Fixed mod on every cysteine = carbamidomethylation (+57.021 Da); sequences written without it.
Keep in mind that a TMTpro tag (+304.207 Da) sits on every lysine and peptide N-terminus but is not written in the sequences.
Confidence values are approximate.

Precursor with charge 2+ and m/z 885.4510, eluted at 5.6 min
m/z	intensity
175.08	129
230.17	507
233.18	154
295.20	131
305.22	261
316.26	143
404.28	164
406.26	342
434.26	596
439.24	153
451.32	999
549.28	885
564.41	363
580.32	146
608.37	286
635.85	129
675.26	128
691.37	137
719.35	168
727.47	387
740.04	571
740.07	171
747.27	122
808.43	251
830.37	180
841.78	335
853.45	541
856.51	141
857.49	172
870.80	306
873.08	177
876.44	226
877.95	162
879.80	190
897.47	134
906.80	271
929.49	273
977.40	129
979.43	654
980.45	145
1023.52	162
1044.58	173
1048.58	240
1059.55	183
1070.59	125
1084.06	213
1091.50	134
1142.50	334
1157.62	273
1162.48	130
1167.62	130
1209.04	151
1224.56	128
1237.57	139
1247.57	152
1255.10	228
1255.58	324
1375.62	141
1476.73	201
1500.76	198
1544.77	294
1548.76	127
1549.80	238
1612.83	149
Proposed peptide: EDSM(ox)MEYLK, low; else EDSMM(ox)EYLK, low
The doubt is over which residue is modified.
Protein match: Radixin (RDX, P35241)
Protein positions: 185-193
Organism: Homo sapiens
Peak assignments, taking the likeliest candidate: {"y1": 451.32, "y2": 564.41, "y3": 727.47, "y4": 856.51, "b1": 434.26, "b2": 549.28, "y6-CH4SO": 1070.59, "y7-CH4SO": 1157.62, "b4-CH4SO": 719.35, "b6-CH4SO": 979.43, "b7-CH4SO": 1142.50, "b8-CH4SO": 1255.58, "a1": 406.26, "parent-CH4SO 2+": 853.45, "parent-H2O 2+": 876.44, "cleaved tag": 305.22}

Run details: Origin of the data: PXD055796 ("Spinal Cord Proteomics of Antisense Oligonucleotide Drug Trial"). Source organism: Homo sapiens. Sample conditions: run type: fraction series; material: spinal cord tissue; extract: high-pH reversed-phase peptide fraction; fraction: 55. The proteins had been digested by trypsin. Spectra were acquired by HCD fragmentation; the instrument was Orbitrap Astral.